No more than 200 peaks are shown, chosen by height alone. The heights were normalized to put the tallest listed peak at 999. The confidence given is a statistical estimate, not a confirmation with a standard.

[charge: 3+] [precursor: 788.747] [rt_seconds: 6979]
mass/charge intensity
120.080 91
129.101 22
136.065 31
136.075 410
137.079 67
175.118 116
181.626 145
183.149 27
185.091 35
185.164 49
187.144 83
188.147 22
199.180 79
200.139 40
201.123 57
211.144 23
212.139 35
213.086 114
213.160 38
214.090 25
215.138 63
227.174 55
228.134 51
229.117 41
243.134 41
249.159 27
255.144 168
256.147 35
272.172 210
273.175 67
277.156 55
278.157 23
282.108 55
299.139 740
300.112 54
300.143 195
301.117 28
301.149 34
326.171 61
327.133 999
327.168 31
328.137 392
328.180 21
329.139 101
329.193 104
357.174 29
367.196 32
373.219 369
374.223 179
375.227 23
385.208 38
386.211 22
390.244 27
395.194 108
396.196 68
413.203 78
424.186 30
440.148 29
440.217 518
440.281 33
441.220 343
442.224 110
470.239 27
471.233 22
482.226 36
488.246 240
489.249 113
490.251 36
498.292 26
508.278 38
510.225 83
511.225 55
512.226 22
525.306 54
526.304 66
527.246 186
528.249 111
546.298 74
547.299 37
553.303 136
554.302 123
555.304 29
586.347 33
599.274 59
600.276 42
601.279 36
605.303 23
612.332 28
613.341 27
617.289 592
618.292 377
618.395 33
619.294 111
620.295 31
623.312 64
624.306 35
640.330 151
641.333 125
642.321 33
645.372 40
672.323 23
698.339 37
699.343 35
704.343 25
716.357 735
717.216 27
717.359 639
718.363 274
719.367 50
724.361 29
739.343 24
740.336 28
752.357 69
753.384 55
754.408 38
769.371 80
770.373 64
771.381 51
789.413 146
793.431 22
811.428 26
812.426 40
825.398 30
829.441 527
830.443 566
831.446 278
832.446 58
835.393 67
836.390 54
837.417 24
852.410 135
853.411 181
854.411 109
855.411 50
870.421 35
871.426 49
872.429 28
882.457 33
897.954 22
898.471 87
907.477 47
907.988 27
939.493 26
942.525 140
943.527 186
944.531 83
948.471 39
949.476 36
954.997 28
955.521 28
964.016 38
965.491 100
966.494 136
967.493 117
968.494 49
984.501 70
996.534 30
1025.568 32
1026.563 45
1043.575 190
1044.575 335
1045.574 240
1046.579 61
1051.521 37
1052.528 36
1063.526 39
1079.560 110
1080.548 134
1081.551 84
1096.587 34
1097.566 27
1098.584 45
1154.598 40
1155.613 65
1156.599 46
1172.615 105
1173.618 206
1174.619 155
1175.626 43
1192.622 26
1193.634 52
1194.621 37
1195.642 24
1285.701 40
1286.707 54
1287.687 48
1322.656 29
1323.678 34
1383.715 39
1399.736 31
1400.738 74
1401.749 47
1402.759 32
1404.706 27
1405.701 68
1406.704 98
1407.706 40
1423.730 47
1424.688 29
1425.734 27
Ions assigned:
imm Y: 136.075
imm Y M+1: 137.079
y1: 175.118
internal LP-28: 183.149
internal PD-28: 185.091
internal LV-28: 185.164
internal TL-28: 187.144
internal TL-28 M+1: 188.147
internal IL-28: 199.180
internal LN-28: 200.139
internal SL: 201.123
internal LP: 211.144
internal PD: 213.086
internal LV: 213.160
internal PD M+1: 214.090
internal TL: 215.138
internal IL: 227.174
internal LN: 228.134
internal VE: 229.117
internal LE: 243.134
internal YI-28: 249.159
y2-17: 255.144
y2-17 M+1: 256.147
y2: 272.172
y2 M+1: 273.175
internal YI: 277.156
internal YI M+1: 278.157
a2: 299.139
a2 M+1: 300.143
a2 M+2: 301.149
internal LPD: 326.171
b2: 327.133
b2 M+1: 328.137
b2 M+2: 329.139
internal NLE: 357.174
y3: 373.219
y3 M+1: 374.223
y3 M+2: 375.227
internal LPDS: 413.203
b3: 440.217
y4-18: 470.239
y4: 488.246
y4 M+1: 489.249
y4 M+2: 490.251
a4: 525.306
internal PDSLN: 527.246
internal PDSLN M+1: 528.249
b4: 553.303
y5-18: 599.274
y5-18 M+1: 600.276
y5: 617.289
y5 M+1: 618.292
y5 M+2: 619.294
y5 M+3: 620.295
internal PDSLNL: 640.330
internal PDSLNL M+1: 641.333
y6: 716.357
y6 M+1: 717.359
y6 M+2: 718.363
y6 M+3: 719.367
y7-18: 811.428
y7: 829.441
b7: 852.410
y16-17(2+): 897.954
y8: 942.525
b8: 965.491
y9-18: 1025.568
y9: 1043.575
y10-18: 1154.598
y10: 1172.615
b10: 1192.622
y11: 1285.701
y11 M+1: 1286.707
y12: 1399.736
b12-18: 1404.706
b12-17: 1405.701
b12-17 M+1: 1406.704
b12-17 M+2: 1407.706
Peptide candidates:
* YYILPDSLNLETLLVEDTPR, probability 0.99
Modified residues: none
Formula: C108H170N24O35
Backbone bonds with an ion: 16 of 19
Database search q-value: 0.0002
Neutral mass: 2363.219 Da

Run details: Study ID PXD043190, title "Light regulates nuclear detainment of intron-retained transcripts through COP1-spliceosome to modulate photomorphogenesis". The sample was obtained from Arabidopsis thaliana. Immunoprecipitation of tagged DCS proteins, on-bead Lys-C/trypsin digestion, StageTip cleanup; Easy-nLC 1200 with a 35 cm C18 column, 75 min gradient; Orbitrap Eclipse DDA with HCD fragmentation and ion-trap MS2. The sample: genotype: DCS3 overexpression (HA tag); treatment: immunoprecipitation bait DCS3 (HA tag). The proteins underwent trypsin digestion. These are HCD spectra.